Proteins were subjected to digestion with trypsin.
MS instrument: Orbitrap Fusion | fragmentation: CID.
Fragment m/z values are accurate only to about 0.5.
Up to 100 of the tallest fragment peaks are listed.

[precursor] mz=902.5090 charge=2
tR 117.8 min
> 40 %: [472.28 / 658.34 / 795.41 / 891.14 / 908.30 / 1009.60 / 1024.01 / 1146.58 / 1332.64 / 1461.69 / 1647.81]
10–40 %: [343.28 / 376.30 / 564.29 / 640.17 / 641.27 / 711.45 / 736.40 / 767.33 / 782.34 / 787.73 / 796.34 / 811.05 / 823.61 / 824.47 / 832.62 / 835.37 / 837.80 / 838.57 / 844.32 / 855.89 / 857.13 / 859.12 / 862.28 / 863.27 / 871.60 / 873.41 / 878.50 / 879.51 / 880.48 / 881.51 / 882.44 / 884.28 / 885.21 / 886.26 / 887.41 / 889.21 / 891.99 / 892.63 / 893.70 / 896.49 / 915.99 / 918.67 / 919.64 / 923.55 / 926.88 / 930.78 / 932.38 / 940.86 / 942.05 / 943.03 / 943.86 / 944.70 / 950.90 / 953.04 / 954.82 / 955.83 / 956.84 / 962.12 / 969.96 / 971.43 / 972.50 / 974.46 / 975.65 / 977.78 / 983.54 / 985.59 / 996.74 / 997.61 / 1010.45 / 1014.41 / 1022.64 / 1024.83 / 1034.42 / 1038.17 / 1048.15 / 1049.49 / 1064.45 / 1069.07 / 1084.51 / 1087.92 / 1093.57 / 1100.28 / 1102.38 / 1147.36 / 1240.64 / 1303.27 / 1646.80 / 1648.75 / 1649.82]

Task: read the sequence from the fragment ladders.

Precursor (2+) at m/z 902.5090: neutral mass 1803.003 Da.

y-ion ladder, read starting at the C-terminus, from H2O plus a proton (19.018):
y1 376.30: +357.28 = K(+229.16)
y3 564.29: +187.99 = a gap that may be G + M, or S + T (this step gives no order)
y4 711.45: +147.16 = F
y5 782.34: +70.89 = A
y6 896.49: +114.15 = N
y7 1009.60: +113.11 = L/I
y8 1146.58: +136.98 = H
y9 1332.64: +186.06 = W
y10 1461.69: +129.05 = E
From the final y ion to the full peptide (MH+): 342.32 = L/I with the terminal +229.16

b-ion series, N-terminus onward, starting at 1.007 (a proton):
b1 343.28: +342.27 = L/I with the terminal +229.16
b2 472.28: +129.00 = E
b3 658.34: +186.06 = W
b4 795.41: +137.07 = H
b6 1022.64: +227.23 = a gap that may be A + R, or L/I + N, or Q + V (this step gives no order)
b7 1093.57: +70.93 = A
b8 1240.64: +147.07 = F
Gap between the last b ion and the whole peptide (MH+, less water): 545.36 = an unread stretch

These steps get as far as [TMT6plex]-LEWHLNAF<187.99>K[TMT6plex], leaving the gaps open. Mass does not tell L from I, so L stands for either.

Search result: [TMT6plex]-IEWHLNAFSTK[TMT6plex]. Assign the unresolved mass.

187.99 Da is ST, whose residues add up to 188.080.
Whole peptide: calculated 1803.008 Da, measured 1803.003.

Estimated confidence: high, 99%
Annotation: b1 (343.28), y1 (376.30), b2 (472.28), y3 (564.29), b3 (658.34), y4 (711.45), a4 (767.33), y5 (782.34), b4 (795.41), y6-H2O (878.50), y6-H2O M+1 (879.51), a5 (880.48), precursor-H2O(2+) (893.70), y6 (896.49), y7 (1009.60), y7 M+1 (1010.45), b6 (1022.64), b7 (1093.57), y8 (1146.58), b8 (1240.64), y9 (1332.64), y10 (1461.69)